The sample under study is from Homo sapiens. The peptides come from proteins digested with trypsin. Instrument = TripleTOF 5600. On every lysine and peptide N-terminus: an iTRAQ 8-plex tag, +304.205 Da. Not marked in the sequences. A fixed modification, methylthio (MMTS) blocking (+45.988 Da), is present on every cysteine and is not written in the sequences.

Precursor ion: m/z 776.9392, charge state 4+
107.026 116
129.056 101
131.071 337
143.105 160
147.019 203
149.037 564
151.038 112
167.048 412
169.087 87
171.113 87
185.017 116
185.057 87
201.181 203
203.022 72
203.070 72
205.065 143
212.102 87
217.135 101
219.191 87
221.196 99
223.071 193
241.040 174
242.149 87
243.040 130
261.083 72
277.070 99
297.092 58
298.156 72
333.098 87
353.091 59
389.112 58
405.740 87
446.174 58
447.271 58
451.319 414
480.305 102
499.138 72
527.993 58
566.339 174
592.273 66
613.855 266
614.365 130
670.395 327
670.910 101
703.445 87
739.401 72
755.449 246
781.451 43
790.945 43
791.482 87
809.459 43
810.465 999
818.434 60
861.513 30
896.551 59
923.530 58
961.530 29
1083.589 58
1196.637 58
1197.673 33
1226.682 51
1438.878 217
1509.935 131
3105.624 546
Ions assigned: internal-VAA (242.149) | y4²⁺ (405.740) | y1 (451.319) | y2 (566.339) | b8²⁺ (613.855) | b9²⁺ (670.395) | b3 (703.445) | b11²⁺ (755.449) | y4 (810.465) | b5-NH3 (896.551) | y8 (1196.637) | b8 (1226.682) | b10 (1438.878)
Matches:
1. RIEPLSPELVAAASAVADSLPFDK (90%)
Chemical formula: C126[13C]14H230N34[15N]2O42
Theoretical neutral mass: 3103.7379 Da
Precursor mass error: -3.3 ppm
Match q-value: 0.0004
Protein: Small ribosomal subunit protein mS31 (MRPS31, Q92665)
Position in protein: 147-170
Organism: Homo sapiens
Order not shown by the fragments: R1-E3, P4-E8, A12-V16, A17-L20, P21-F22